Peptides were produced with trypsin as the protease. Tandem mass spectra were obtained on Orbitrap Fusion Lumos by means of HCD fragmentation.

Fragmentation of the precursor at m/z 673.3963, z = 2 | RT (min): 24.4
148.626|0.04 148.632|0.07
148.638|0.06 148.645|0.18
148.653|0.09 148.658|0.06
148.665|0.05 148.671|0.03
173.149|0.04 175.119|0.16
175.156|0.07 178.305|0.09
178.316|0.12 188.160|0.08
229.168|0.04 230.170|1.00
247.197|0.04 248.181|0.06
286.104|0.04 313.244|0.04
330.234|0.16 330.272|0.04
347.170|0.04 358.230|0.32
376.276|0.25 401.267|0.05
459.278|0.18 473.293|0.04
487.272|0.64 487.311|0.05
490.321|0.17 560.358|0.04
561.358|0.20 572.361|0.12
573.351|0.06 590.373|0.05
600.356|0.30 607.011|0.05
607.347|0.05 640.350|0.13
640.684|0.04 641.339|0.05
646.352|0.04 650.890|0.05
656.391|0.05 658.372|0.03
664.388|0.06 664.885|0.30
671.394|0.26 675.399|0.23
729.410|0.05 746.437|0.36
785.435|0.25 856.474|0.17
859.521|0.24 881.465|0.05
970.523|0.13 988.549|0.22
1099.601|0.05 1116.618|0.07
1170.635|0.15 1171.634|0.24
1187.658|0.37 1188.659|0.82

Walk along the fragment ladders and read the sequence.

The precursor sits at m/z 673.3963 with charge 2+, so the neutral mass is 1344.778 Da.

The y series goes from the C-terminus, and its starting value is water plus a proton (19.018):
y1 376.276: +357.258 = K(+229.16)
y2 490.321: +114.045 = N
y3 561.358: +71.037 = A
y4 675.399: +114.041 = N
y5 746.437: +71.038 = A
y6 859.521: +113.084 = L/I
Remaining mass between the last y ion and MH+: 486.26 = perhaps A + W, or C(+57.02) + P, or E + Q, after taking off the terminal +229.16 (order unknown)

b ions: N-terminus first, starting mass one proton (1.007):
b1 358.230: +357.223 = Q with the terminal +229.16
b2 487.272: +129.042 = E
b3 600.356: +113.084 = L/I
b4 671.394: +71.038 = A
b5 785.435: +114.041 = N
b6 856.474: +71.039 = A
b7 970.523: +114.049 = N
Delta mass, final b ion to full peptide (MH+ minus water): 357.25 = K(+229.16)

The matching peptide is (tmt)-QEIANANK(tmt); 1344.777 Da is its calculated mass. The ladders do not distinguish L from I.

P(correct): 0.99
Peak identities: y1 at 376.276, y2 at 490.321, y3 at 561.358, y4 at 675.399, y5 at 746.437, y6 at 859.521, b1 at 358.230, b2 at 487.272, b3 at 600.356, b4 at 671.394, b5 at 785.435, b6 at 856.474, b7 at 970.523, y2-NH3 at 473.293, y4-NH3 at 658.372, y5-NH3 at 729.410, a1 at 330.234, a2 at 459.278, a3 at 572.361, precursor-H2O²⁺ at 664.388, precursor-NH3²⁺ at 664.885, intact tag at 230.170